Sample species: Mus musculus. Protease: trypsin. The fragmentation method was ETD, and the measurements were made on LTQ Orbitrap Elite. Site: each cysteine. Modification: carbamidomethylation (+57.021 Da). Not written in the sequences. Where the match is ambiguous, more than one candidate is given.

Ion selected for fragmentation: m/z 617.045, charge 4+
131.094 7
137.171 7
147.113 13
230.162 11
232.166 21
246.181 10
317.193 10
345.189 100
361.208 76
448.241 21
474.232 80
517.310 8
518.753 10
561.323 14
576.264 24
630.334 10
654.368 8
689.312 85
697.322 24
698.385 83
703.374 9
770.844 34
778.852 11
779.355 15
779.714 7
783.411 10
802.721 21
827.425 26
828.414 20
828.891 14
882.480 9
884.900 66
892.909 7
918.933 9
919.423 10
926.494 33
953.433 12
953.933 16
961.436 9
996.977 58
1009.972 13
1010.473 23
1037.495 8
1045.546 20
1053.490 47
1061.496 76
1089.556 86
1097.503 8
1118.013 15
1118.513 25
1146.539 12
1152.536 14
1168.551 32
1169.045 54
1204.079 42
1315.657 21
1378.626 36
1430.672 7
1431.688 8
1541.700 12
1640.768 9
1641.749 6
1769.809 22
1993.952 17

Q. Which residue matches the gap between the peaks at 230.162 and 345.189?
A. The gap equals 115.027 and corresponds to aspartate (D), which has a residue mass of 115.027.

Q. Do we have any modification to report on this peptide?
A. No modification to report.

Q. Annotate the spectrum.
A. 147.113 is y1 +K | 246.181 is y2 +V | 703.374 is y6 | 131.094 is z1 +K | 230.162 is z2 +V | 345.189 is z3 +D | 474.232 is z4 +E | 630.334 is z5 +R | 518.753 is z8++ +WYG | 576.264 is z9++ +D | 689.312 is z11++ +EP | 770.844 is z12++ +Y | 884.900 is z14++ +EV | 953.433 is z15++ +H | 1009.972 is z16++ +L | 1053.490 is z17++ +S | 1118.013 is z18++ +E | 232.166 is c2 +LT | 361.208 is c3 +E | 448.241 is c4 +S | 561.323 is c5 +L | 698.385 is c6 +H | 827.425 is c7 +E | 926.494 is c8 +V | 1089.556 is c9 +Y | 1315.657 is c11 +EP | 1430.672 is c12 +D | 918.933 is c15++ +WYG | 996.977 is c16++ +R | 1061.496 is c17++ +E | 1168.551 is c19++ +DV | 1152.536 is z9+H | 1378.626 is z11+H | 1541.700 is z12+H | 1640.768 is z13+H | 1769.809 is z14+H | 953.933 is z15++ 13C | 1010.473 is z16++ 13C | 1118.513 is z18++ 13C | 1169.045 is c19++ 13C | 1431.688 is c12 13C

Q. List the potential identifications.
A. LTESLHEVYEPDWYGREDVK
Chance of being right: 99%

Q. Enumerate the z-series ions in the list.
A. z1, z2, z3, z4, z5, z8, z9, z11, z12, z14, z15, z16, z17 and z18.